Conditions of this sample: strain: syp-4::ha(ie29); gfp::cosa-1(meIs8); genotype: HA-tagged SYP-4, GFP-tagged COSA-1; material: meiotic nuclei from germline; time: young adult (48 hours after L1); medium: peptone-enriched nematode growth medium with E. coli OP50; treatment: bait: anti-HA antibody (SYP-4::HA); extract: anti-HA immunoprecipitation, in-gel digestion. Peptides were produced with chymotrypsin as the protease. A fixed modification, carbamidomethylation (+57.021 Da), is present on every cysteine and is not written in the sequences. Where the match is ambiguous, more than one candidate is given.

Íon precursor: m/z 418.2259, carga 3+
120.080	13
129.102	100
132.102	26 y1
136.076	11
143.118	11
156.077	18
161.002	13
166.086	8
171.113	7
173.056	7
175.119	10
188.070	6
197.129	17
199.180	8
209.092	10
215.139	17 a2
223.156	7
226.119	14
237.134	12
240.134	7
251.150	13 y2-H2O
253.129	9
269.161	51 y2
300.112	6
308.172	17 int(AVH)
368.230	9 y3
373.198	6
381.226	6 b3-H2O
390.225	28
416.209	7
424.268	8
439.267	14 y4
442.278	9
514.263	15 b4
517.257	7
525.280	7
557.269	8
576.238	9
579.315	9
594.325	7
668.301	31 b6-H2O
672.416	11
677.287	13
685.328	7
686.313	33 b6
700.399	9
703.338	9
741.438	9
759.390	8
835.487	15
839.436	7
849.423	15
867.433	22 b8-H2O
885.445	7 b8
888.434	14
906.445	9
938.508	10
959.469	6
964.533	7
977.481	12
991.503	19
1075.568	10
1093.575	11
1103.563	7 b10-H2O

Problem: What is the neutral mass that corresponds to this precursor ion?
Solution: Applying (m/z − 1.00728) × 3 yields 1251.656 Da.

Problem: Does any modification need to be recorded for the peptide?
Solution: No modifications to list.

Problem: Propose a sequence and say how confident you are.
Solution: ELRDGDKAVHL
Est. probability: 99%

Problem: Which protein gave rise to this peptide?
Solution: Enolase (enol-1, Q27527), residues 48 to 58.